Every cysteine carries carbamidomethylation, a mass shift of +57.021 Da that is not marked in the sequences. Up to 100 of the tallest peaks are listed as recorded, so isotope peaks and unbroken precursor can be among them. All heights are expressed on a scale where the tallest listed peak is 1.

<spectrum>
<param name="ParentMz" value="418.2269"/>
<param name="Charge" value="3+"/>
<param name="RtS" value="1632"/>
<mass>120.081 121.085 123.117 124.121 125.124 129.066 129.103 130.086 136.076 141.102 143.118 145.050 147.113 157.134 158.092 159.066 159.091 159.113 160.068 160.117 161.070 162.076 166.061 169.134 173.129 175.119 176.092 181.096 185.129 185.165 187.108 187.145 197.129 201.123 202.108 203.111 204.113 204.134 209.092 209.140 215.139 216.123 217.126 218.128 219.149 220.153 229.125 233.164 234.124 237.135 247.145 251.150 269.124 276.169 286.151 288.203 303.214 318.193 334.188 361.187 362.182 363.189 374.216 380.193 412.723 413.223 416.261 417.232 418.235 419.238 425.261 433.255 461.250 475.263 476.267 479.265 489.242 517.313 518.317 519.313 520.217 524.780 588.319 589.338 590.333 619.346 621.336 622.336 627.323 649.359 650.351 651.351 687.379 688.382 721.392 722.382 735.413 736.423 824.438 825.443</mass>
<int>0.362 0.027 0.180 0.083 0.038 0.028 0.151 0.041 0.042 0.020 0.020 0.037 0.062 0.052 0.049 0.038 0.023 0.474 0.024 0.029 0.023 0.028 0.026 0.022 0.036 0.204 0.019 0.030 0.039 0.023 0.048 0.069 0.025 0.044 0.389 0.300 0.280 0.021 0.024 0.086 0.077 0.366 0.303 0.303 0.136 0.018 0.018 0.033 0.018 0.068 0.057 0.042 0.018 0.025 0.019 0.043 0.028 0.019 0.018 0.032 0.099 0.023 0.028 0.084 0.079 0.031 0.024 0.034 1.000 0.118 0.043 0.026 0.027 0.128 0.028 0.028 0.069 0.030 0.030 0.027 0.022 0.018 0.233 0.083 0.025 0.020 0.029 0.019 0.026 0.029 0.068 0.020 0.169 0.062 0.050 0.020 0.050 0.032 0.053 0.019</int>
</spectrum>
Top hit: SVEIHVVQGER
Chance of being right: 99%
Modifications: none
Calculated mass: 1251.6571 Da
Error: +1.4 ppm
Matched intensity: 24%
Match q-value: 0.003
Neutral mass: 1251.659 Da
Specificity: one end was not made by the enzyme
Residues whose order the peaks leave open: S1-V2, E3-I4
Fragment annotation:
| m/z | ion |
|---|---|
| 158.092 | y1-17 |
| 159.113 | a2 |
| 160.117 | a2 M+1 |
| 175.119 | y1 |
| 181.096 | y3(2+) |
| 187.108 | b2 |
| 286.151 | y2-18 |
| 361.187 | y3 |
| 362.182 | int EIH-18 |
| 363.189 | int EIH-18 M+1 |
| 380.193 | int EIH |
| 412.723 | y7(2+) |
| 413.223 | y7(2+) M+1 |
| 475.263 | b9(2+) |
| 479.265 | int VEIH |
| 489.242 | y4 |
| 524.780 | y9-18(2+) |
| 588.319 | y5 |
| 687.379 | y6 |
| 688.382 | y6 M+1 |
| 824.438 | y7 |
| 825.443 | y7 M+1 |

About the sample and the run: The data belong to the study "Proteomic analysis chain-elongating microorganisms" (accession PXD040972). Proteins were cut into peptides with trypsin. Mass spectrometer: Q Exactive. Fragmentation method: HCD.